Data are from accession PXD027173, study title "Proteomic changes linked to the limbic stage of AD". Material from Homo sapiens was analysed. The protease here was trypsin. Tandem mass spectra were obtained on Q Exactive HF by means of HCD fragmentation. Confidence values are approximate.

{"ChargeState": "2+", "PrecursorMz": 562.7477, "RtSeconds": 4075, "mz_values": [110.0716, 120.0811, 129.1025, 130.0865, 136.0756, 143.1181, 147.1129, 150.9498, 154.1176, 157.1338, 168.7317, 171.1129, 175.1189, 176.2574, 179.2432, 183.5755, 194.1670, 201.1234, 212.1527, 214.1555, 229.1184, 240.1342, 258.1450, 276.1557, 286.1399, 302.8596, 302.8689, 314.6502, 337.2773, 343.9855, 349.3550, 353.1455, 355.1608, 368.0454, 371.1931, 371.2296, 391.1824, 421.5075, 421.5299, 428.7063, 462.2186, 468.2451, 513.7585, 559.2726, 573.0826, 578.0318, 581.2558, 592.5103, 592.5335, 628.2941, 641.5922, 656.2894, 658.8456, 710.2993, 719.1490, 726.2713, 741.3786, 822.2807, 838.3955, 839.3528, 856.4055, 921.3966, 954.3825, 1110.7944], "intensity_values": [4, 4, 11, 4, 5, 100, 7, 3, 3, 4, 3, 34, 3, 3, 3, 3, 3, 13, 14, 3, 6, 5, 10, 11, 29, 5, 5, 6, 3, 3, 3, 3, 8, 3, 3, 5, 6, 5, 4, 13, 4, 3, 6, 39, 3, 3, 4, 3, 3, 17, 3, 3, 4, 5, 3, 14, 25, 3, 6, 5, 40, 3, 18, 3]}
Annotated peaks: 147.1129 = y1, 276.1557 = y2, 391.1824 = y3, 462.2186 = y4, 559.2726 = y5, 726.2713 = y6, 839.3528 = y7, 954.3825 = y8, 171.1129 = b2, 286.1399 = b3, 129.1025 = y1-H2O, 130.0865 = y1-NH3, 628.2941 = y6-H3PO4, 314.6502 = y6-H3PO4++, 741.3786 = y7-H3PO4, 371.1931 = y7-H3PO4++, 856.4055 = y8-H3PO4, 428.7063 = y8-H3PO4++, 468.2451 = b5-H3PO4, 143.1181 = a2, 258.1450 = a3, 513.7585 = prec-H3PO4++, 201.1234 = int(LD-CO), 229.1184 = int(LD)
Assignment: GLDLS(ph)PADEK
Assignment confidence: confident
Formula: C44H74N11O21P; Precursor mass error: +0.9 ppm; Bond coverage: 8 of 9; Observed mass: 1123.481 Da; Order not fixed by the main ion series: G1-L2